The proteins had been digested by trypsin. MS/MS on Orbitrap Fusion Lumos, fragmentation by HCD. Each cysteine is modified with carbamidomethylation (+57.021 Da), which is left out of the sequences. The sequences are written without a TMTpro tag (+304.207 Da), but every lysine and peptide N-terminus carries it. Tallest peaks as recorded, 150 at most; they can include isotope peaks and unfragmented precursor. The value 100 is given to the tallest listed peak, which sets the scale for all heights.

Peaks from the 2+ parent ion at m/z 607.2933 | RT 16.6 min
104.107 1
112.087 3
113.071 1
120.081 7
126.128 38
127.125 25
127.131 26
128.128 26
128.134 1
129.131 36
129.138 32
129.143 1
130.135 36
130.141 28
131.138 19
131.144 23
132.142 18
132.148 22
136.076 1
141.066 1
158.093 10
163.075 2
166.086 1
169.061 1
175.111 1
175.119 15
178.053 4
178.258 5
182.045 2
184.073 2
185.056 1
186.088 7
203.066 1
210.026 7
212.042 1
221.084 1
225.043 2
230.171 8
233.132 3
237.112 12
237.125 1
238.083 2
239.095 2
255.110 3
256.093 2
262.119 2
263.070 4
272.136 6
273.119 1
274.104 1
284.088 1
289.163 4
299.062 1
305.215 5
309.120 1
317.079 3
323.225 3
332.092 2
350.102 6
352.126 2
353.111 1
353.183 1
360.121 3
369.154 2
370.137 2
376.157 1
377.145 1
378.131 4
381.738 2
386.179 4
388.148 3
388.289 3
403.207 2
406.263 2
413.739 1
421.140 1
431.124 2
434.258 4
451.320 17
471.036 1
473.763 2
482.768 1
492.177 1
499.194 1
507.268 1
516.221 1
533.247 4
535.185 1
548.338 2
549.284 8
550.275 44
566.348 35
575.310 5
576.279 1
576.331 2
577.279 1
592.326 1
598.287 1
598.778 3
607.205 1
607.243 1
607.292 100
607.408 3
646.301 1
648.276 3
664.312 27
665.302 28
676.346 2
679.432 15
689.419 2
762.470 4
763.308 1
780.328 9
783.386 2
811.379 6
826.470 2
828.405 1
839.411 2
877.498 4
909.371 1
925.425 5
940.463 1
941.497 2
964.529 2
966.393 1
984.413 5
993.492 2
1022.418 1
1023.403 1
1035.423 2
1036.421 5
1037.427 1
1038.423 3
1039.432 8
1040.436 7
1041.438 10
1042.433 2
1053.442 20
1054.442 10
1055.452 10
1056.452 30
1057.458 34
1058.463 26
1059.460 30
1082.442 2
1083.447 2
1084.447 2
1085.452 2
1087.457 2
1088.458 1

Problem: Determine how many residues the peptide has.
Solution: 7 residues long.

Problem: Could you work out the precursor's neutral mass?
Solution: That works out to 1212.572 Da: (m/z − 1.00728) × 2.

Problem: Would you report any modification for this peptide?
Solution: No.

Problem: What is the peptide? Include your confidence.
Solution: EDDFNNR
Assignment confidence: 0.99

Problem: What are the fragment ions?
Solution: 112.087: imm. R-NH3 | 120.081: imm. F | 126.128: reporter ion | 127.125: reporter ion | 127.131: reporter ion | 128.128: reporter ion | 128.134: reporter ion | 129.131: reporter ion | 129.138: reporter ion | 129.143: reporter ion | 130.135: reporter ion | 130.141: reporter ion | 131.138: reporter ion | 131.144: reporter ion | 132.142: reporter ion | 132.148: reporter ion | 158.093: y_1-NH3 | 175.119: y_1 | 272.136: y_2-NH3 | 289.163: y_2 | 305.215: tag ion | 377.145: int DFN | 378.131: int DDF | 386.179: y_3-NH3 | 403.207: y_3 | 406.263: a_1 | 434.258: b_1 | 492.177: int DDFN | 533.247: y_4-NH3 | 549.284: b_2 | 550.275: y_4 | 598.287: parent-H2O^2 | 598.778: parent-NH3^2 | 607.292: parent^2 | 646.301: b_3-H2O | 648.276: y_5-NH3 | 664.312: b_3 | 665.302: y_5 | 763.308: y_6-NH3 | 780.328: y_6 | 783.386: a_4 | 811.379: b_4 | 925.425: b_5

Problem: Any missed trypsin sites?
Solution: Missed sites: 0.

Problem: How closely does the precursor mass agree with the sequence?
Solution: Theory gives m/z 607.2921; the error is then +2.0 ppm.

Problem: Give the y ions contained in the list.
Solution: y1, y2, y3, y4, y5 and y6.